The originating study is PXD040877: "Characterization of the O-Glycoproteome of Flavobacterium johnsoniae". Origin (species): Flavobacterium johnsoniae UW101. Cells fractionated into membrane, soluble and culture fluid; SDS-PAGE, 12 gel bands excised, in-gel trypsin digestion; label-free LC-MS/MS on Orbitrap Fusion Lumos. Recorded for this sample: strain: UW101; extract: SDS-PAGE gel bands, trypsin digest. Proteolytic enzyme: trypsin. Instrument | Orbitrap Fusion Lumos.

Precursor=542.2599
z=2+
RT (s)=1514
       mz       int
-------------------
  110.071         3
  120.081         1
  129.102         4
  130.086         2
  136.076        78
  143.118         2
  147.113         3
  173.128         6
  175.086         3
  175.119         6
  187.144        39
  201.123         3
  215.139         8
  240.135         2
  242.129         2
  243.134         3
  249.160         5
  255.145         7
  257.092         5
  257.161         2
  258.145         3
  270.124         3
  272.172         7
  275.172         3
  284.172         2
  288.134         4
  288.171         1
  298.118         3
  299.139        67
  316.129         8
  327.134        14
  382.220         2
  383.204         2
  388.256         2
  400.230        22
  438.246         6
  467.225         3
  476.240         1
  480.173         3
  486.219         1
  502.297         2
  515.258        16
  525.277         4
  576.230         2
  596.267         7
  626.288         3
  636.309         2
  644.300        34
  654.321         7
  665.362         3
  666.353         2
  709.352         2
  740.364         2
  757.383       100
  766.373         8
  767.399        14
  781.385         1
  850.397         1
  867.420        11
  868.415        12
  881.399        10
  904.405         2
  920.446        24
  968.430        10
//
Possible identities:
1. YYLEDQPR (prob. 99%)
Molecular formula: C49H70N12O16
Monoisotopic mass: 1082.5033 Da
Precursor mass error: +1.8 ppm
Bonds covered: 7 of 7
From protein: DUF4286 family protein (Fjoh_0845, A5FLP5)
Residues: 70-77
Protein's organism: Flavobacterium johnsoniae
Neutral mass: 1082.505 Da
Ion assignments:
- y1, 175.119
- y2, 272.172
- y3, 400.230
- y4, 515.258
- y5, 644.300
- y6, 757.383
- y7, 920.446
- b2, 327.134
- y2-NH3, 255.145
- y3-H2O, 382.220
- y3-NH3, 383.204
- y5-H2O, 626.288
- y6-NH3, 740.364
- a2, 299.139
- internal LE-CO, 215.139
- internal LE, 243.134
- internal LEDQ, 486.219
- immonium Y, 136.076